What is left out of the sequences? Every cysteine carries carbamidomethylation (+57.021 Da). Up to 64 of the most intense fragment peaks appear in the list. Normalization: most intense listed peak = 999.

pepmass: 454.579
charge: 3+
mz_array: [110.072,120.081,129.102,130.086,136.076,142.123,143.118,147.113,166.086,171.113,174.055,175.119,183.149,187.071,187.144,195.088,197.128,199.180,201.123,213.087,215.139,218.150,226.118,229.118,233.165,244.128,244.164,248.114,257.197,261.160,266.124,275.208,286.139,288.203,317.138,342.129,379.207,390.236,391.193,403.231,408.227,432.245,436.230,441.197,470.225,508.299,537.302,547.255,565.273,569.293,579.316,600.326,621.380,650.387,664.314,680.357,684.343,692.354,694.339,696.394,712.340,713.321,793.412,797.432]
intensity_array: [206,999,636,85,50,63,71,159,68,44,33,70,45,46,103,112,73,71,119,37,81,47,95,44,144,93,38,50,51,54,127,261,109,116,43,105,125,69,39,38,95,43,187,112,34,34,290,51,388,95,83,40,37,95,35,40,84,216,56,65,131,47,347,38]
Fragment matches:
m/z 147.11: y1 +K
m/z 275.21: y2 +K
m/z 390.24: y3 +D
m/z 537.30: y4 +F
m/z 650.39: y5 +I
m/z 195.09: b2 +HG
m/z 266.12: b3 +A
m/z 379.21: b4 +L
m/z 436.23: b5 +G
m/z 565.27: b6 +E
m/z 712.34: b7 +F
m/z 129.10: y1-H2O
m/z 130.09: y1-NH3
m/z 257.20: y2-H2O
m/z 248.11: b3-H2O
m/z 684.34: a7
m/z 143.12: int. LG-CO
m/z 171.11: int. LG
m/z 187.07: int. GE
m/z 233.17: int. FI-CO
m/z 244.13: int. DK
m/z 261.16: int. FI
m/z 408.23: int. FIF
m/z 110.07: immonium H
m/z 120.08: immonium F
First choice: HGALGEFIFDKK
ID confidence: 0.99
Modifications: none
Elemental formula: C64H96N16O17
Monoisotopic mass: 1360.7139 Da
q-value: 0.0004
Measured neutral mass: 1360.715 Da
Stretches of unproven order: H1-G2

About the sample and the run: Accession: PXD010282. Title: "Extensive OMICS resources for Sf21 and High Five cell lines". The study covers Spodoptera frugiperda and Trichoplusia ni. Sample conditions: strain: Sf21; material: cells; extract: tryptic peptides, high pH reversed-phase prefractionated; method: MaxQuant Andromeda peak list, HCD FTMS. Peptides were produced with trypsin as the protease. The software merged each recognised isotope cluster into one peak at charge 1.